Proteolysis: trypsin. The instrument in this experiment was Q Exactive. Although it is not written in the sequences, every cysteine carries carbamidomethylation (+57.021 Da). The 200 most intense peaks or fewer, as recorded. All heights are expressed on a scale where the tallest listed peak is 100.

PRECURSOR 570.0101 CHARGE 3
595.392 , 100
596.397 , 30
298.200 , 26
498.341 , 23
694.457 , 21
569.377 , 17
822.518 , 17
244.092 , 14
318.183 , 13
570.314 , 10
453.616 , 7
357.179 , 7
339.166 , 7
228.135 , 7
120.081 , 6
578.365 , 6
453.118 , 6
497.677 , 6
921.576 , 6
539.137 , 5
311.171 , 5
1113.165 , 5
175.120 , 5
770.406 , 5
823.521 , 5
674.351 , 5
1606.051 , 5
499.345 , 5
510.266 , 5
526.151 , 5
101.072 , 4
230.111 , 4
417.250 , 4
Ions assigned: 175.120 is y(1) +R | 498.341 is y(4) +PLL | 595.392 is y(5) +P | 298.200 is y(5) 2+ | 694.457 is y(6) +V | 822.518 is y(7) +Q | 921.576 is y(8) +V | 244.092 is b(2) +EN | 357.179 is b(3) +I | 674.351 is b(6) +LGF | 578.365 is y(5)-NH3 | 339.166 is b(3)-H2O | 770.406 is b(7)-NH3 | 228.135 is int(NI) | 318.183 is int(LGF) | 417.250 is int(GFIV) | 101.072 is Imm-Q | 120.081 is Imm-F | 499.345 is y(4) M+1 | 596.397 is y(5) M+1 | 823.521 is y(7) M+1
Likeliest peptide: ENILGFIVQVPPLLR
Estimated probability: 99%
Modifications: none | Molecular formula: C81H134N20O20 | Theoretical neutral mass: 1707.0083 Da | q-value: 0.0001 | Measured neutral mass: 1707.008 Da | Order taken from the database: E1-N2, L4-F6, P12-L14